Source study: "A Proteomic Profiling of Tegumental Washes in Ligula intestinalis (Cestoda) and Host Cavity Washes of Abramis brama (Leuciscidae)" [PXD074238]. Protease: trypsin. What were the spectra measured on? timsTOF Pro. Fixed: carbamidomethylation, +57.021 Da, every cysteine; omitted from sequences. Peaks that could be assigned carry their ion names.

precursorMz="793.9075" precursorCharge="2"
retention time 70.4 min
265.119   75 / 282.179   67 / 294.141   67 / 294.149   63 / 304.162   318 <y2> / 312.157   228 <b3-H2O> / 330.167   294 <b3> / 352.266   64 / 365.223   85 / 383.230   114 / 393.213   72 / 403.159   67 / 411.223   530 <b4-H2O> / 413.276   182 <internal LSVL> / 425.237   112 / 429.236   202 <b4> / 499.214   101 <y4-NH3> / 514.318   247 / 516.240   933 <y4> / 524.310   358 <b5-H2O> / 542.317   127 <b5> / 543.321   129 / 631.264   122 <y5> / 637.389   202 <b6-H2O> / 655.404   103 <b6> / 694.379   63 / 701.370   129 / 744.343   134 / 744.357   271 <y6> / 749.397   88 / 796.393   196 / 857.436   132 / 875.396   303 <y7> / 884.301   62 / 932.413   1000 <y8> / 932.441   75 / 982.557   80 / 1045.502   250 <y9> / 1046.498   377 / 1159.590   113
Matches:
  ELSVLLGMLDPDER (0.99)
Calculated monoisotopic mass: 1585.8022 Da
Error: -1.1 ppm
Explained intensity: 68%
Backbone bonds with an ion: 9 of 13
Order taken from the database: E1-S3, P11-D12, E13-R14